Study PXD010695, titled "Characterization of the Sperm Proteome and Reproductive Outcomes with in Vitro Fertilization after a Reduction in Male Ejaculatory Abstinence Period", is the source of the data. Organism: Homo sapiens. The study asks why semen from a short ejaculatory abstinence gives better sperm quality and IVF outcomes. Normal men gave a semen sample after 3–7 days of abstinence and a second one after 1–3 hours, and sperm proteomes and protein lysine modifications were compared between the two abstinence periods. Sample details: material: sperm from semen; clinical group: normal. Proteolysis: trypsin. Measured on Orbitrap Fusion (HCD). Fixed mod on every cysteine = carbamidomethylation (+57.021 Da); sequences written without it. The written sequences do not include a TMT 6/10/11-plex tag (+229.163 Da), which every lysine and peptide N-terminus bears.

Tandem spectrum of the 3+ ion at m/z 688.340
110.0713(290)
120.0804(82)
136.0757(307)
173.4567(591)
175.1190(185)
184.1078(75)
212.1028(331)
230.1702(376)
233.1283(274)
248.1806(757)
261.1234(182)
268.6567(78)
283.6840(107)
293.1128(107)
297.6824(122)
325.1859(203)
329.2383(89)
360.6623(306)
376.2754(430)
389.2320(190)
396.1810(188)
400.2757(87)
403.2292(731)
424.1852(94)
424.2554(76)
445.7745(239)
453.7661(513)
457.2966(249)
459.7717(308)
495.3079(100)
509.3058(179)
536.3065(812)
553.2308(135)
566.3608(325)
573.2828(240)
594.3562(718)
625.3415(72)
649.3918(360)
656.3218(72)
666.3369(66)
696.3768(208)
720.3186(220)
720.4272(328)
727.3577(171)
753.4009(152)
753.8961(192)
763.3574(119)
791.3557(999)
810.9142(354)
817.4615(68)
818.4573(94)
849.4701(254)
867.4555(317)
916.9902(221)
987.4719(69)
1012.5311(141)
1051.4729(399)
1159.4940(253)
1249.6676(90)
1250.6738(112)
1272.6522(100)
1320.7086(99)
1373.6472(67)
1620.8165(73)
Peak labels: 136.0757: immonium Y; 230.1702: whole tag; 268.6567: y2^2; 376.2754: y1; 424.1852: internal-PYY; 536.3065: y2; 553.2308: internal-PYYE; 573.2828: b3; 649.3918: y3; 656.3218: b4-CH4SO; 720.3186: b4; 720.4272: y4; 727.3577: b5-CH4SO; 763.3574: a5; 791.3557: b5; 849.4701: y5; 987.4719: b7-CH4SO; 1012.5311: y6; 1051.4729: b7; 1272.6522: y8
Call: DNNM(ox)APYYEALCK
Probability correct: 99%
Other contenders: -
Explained intensity: 36% | Neutral mass: 2061.998 Da | Residues the ladder does not order: D1-N3, P6-Y7